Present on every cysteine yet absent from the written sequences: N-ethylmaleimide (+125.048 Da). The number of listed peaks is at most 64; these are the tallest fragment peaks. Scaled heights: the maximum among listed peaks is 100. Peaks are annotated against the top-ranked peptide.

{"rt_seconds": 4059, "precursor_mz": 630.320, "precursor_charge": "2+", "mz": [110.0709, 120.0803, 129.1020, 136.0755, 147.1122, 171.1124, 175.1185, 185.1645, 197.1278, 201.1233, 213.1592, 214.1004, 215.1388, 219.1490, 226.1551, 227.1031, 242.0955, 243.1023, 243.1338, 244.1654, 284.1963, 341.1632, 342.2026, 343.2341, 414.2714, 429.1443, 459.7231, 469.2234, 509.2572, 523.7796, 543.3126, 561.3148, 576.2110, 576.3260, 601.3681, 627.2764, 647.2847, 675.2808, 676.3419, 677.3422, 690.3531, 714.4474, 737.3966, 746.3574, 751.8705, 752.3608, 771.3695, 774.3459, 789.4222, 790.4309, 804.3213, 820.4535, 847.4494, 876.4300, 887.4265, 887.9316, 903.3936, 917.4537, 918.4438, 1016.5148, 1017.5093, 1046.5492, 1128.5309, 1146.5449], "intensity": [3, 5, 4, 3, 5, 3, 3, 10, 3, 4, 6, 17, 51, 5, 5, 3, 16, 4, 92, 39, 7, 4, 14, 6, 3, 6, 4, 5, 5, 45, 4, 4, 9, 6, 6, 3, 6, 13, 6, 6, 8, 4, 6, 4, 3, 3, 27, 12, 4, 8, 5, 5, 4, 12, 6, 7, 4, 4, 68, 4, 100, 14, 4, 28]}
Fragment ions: 147.1122: y1, 244.1654: y2, 343.2341: y3, 414.2714: y4, 543.3126: y5, 771.3695: y6, 918.4438: y7, 459.7231: y7^2+, 1017.5093: y8, 509.2572: y8^2+, 1146.5449: y9, 243.1338: b2, 342.2026: b3, 129.1020: y1-H2O, 226.1551: y2-H2O, 1128.5309: y9-H2O, 215.1388: a2, 171.1124: internal AV, 197.1278: internal VP, 429.1443: internal CEA, 576.2110: internal FCEA, 120.0803: immonium F
Call: IEVFCEAVPK
Chance of being right: 99%
Modified residues: only the fixed ones | Formula: C58H90N12O17S | Backbone bonds with an ion: 9 of 9 | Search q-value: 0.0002 | Neutral mass: 1258.625 Da | Order not fixed by the main ion series: none

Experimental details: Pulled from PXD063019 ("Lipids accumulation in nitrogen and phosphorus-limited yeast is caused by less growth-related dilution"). Species in the dataset: Yarrowia lipolytica and Rhodotorula toruloides. Sample details: strain: IFO0880; material: cells; method: label-free data-dependent acquisition, Orbitrap Fusion Lumos. The peptides result from digestion with trypsin. Precursor fragmentation: HCD.